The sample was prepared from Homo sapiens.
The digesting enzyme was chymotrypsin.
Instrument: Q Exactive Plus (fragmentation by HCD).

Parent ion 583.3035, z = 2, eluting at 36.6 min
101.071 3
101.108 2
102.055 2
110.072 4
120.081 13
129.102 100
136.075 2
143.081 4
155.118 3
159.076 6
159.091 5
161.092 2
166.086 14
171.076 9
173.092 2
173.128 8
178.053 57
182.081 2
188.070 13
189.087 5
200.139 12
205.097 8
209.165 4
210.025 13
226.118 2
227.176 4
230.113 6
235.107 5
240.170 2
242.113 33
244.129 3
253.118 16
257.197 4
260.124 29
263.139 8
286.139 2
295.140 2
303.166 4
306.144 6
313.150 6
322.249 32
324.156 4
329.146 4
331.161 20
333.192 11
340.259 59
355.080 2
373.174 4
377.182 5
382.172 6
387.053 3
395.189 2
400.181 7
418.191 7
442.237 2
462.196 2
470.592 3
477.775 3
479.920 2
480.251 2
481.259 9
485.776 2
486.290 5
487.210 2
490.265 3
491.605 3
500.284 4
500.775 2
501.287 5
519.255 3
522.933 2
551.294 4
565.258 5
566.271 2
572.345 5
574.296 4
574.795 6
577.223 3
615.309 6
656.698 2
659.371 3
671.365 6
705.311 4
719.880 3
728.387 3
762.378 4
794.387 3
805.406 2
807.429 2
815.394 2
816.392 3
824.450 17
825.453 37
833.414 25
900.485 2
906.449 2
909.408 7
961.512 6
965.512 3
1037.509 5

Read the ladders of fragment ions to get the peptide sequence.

Neutral mass 1164.592 Da (precursor m/z 583.3035, 2+).

Beginning at water plus a proton (19.018), read the y ions from the C-terminus:
y1 205.097: +186.079 = W
y2 333.192: +128.095 = K
y4 551.294: +218.102 = perhaps A + F (order unknown)
y 794.387: +243.093 = perhaps D + Q, or E + N, or G + W (order unknown)
y 909.408: +115.021 = D
y 1037.509: +128.101 = K
MH+ exceeds the last y ion by 128.09, corresponding to K

From the N-terminus, the b series, with one proton (1.007) as its origin:
b2 257.197: +256.190 = a mass that would fit K + K
b 500.284: +243.087 = perhaps D + Q, or E + N, or G + W (order unknown)
b 615.309: +115.025 = D
b 762.378: +147.069 = F
b 833.414: +71.036 = A
b 961.512: +128.098 = K
Subtract the last b ion from the whole peptide (MH+, less water): 186.08 = W

Between the cleavages of b 500.284 and y 794.387, by the precursor mass: 128.06 = perhaps Q, or A + G (order unknown)

The steps fix KKD<gap 128.06>DFAKW, where a mass stands for residues that they leave open.

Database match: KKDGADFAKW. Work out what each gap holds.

The gap of 128.06 is GA, calculated 128.059.
Whole peptide: calculated 1164.593 Da, measured 1164.592.

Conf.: near certain
Explained peaks: a1 at 101.108; immonium F at 120.081; immonium W at 159.091; y1 at 205.097; b2-NH3 at 240.170; b2 at 257.197; y2 at 333.192; b9(2+) at 481.259; b5 at 500.284; y9(2+) at 519.255; y4 at 551.294; precursor-H2O(2+) at 574.296; precursor-NH3(2+) at 574.795; b6 at 615.309; b7 at 762.378; y7 at 794.387; b8-NH3 at 816.392; b8 at 833.414; y8 at 909.408; b9 at 961.512; y9 at 1037.509